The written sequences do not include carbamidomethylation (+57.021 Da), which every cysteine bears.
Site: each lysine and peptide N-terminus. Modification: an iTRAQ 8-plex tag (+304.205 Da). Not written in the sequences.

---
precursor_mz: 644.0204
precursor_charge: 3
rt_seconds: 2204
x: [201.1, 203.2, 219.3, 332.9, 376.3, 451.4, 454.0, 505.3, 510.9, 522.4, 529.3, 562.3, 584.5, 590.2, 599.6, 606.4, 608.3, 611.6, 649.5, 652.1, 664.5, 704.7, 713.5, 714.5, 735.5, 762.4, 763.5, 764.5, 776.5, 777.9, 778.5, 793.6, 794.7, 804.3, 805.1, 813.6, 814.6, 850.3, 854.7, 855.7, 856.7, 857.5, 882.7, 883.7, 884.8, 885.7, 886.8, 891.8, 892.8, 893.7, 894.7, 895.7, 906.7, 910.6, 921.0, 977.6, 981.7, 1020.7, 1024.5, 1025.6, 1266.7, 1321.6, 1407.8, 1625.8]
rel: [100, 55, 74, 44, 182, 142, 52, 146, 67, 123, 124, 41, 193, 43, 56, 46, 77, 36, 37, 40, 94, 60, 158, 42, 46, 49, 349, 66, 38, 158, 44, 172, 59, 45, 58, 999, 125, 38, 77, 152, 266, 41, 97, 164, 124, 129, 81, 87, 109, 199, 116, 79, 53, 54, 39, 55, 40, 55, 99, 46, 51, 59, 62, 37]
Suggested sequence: AEEEFNIEKGR (confidence 99%)
Elemental formula: C70[13C]14H136N22[15N]2O27; Calculated mass: 1929.0417 Da; Error: -1.2 ppm; Share of listed intensity explained: 35%; Bonds covered: 8 of 10; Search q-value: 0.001; Order taken from the database: G10-R11
Annotated peaks: 332.9 y3++, 376.3 b1, 454.0 y5++, 505.3 b2, 510.9 y6++, 584.5 y7++, 606.4 a3, 664.5 y3, 713.5 y9++, 735.5 a4, 763.5 b4, 764.5 b4 isotope, 776.5 y4-NH3, 777.9 y10++, 793.6 y4, 794.7 y4 isotope, 850.3 b9++, 906.7 y5, 910.6 b5, 1020.7 y6, 1024.5 b6, 1025.6 b6 isotope, 1266.7 b8, 1407.8 y9-H2O

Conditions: organism=Rattus rattus. Proteins digested, iTRAQ 8-plex labelled, pooled, fractionated by liquid chromatography (fractions each run separately), analysed by LC-MS/MS on LTQ Orbitrap Velos. Digest: trypsin. Acquired on LTQ Orbitrap Velos with CID. MS2 resolution: low (0.5 m/z tolerance).